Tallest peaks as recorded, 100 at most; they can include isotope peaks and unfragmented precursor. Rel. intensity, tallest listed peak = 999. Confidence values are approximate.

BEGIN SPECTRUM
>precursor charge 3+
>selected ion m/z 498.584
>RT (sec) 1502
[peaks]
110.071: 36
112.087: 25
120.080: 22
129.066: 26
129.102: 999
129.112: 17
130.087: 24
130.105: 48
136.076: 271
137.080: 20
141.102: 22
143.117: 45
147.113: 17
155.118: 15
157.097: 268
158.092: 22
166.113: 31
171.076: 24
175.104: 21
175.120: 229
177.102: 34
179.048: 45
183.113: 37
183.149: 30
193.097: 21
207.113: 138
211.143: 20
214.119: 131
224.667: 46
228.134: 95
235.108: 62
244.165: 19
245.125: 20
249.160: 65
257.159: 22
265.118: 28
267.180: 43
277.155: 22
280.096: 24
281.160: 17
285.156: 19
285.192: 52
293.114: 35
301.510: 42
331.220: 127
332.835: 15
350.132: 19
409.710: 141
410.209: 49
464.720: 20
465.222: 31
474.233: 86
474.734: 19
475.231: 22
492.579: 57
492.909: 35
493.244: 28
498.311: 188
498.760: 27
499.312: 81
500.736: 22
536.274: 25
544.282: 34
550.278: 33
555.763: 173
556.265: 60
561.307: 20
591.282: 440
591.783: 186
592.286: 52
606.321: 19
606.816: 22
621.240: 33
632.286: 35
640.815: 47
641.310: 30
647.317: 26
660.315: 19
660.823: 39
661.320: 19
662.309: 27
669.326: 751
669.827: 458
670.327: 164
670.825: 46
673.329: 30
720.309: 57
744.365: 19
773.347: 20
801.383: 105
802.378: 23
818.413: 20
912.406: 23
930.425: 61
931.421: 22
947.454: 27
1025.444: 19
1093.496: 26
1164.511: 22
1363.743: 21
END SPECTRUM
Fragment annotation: 175.12 [y(1) +R]; 331.22 [y(2) +R]; 166.11 [y(2)^2+]; 561.31 [y(4) +TE]; 281.16 [y(4)^2+]; 818.41 [y(7) +GAE]; 409.71 [y(7)^2+]; 947.45 [y(8) +E]; 474.23 [y(8)^2+]; 555.76 [y(9)^2+ +Y]; 591.28 [y(10)^2+ +A]; 640.82 [y(11)^2+ +V]; 669.33 [y(12)^2+ +G]; 157.10 [b(2) +GV]; 214.12 [b(3) +G]; 660.32 [b(13)^2+]; 158.09 [y(1)-17]; 544.28 [y(4)-17]; 673.33 [y(5)-17]; 744.37 [y(6)-17]; 801.38 [y(7)-17]; 930.43 [y(8)-17]; 465.22 [y(8)-18^2+]; 1093.50 [y(9)-17]; 129.10 [a(2)]; 492.58 [precursor-18^3+]; 129.07 [int GA]; 207.11 [int AY-28]; 228.13 [int GVA]; 235.11 [int AY]; 265.12 [int YE-28]; 293.11 [int YE]; 350.13 [int YEG]; 112.09 [R-17 immonium]; 129.11 [R immonium]; 136.08 [Y immonium]; 130.11 [a(2) iso1]; 137.08 [Y immonium iso1]; 410.21 [y(7)^2+ iso1]; 474.73 [y(8)^2+ iso1]; 475.23 [y(8)^2+ iso2]; 492.91 [precursor-18^3+ iso1]; 493.24 [precursor-18^3+ iso2]; 556.27 [y(9)^2+ iso1]; 591.78 [y(10)^2+ iso1]; 592.29 [y(10)^2+ iso2]; 669.83 [y(12)^2+ iso1]; 670.33 [y(12)^2+ iso2]; 670.83 [y(12)^2+ iso3]; 931.42 [y(8)-17 iso1]
Peptide: GVGVAYEGAETERR (confidence 99%)
Modifications: none
Explained intensity: 78%
Backbone bonds with an ion: 9 of 13
Measured neutral mass: 1492.730 Da

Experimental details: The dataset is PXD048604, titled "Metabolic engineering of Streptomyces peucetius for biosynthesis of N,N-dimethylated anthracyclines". The specimen is from Streptomyces peucetius subsp. caesius. Digest: trypsin. Spectra were acquired by HCD fragmentation; the instrument was Q Exactive HF.